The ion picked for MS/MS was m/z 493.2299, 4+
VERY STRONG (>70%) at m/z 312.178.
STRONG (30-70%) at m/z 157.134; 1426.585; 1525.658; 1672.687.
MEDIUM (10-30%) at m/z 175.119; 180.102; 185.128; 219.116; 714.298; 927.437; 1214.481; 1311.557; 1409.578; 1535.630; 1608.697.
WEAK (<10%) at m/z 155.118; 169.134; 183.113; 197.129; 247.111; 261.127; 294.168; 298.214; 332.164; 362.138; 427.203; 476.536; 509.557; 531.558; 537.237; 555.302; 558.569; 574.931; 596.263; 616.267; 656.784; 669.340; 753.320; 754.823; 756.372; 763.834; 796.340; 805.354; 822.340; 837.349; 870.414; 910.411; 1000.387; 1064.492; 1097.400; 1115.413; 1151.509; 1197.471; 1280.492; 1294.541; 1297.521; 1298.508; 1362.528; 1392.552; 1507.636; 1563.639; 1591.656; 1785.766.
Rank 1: LAIM[Oxidation]VDC[Carbamidomethyl]SHGNSNKDHR
Confidence in the match: 0.99
Modified residues: oxidation on M4 and carbamidomethylation on C7
Elemental formula: C78H128N28O28S2
Theoretical neutral mass: 1968.8894 Da
Bonds covered: 14 of 16
Annotation:
157.134	a2
175.119	y1
185.128	b2
219.116	internal M[Oxidation]V-CO
247.111	internal M[Oxidation]V
261.127	internal IM[Oxidation]
294.168	y2-H2O
298.214	b3
312.178	y2
332.164	internal AIM[Oxidation]
362.138	internal M[Oxidation]VD
427.203	y3
555.302	y4
669.340	y5
754.823	y13-NH3++
756.372	y6
763.834	b14-NH3++
870.414	y7
910.411	y8-NH3
927.437	y8
1064.492	y9
1294.541	y11-NH3
1311.557	y11
1426.585	y12
1507.636	y13-H2O
1525.658	y13
1608.697	y14-CH4SO
1672.687	y14
1785.766	y15

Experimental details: Sampled organism(s): Sordaria macrospora. The sample: strain: R19027 (wild type); genotype: wild type; genome: PRJNA391581; material: mycelium; time: 7 days; medium: BMM liquid medium; method: trypsin digestion, pH 8. Protease for the digest: trypsin.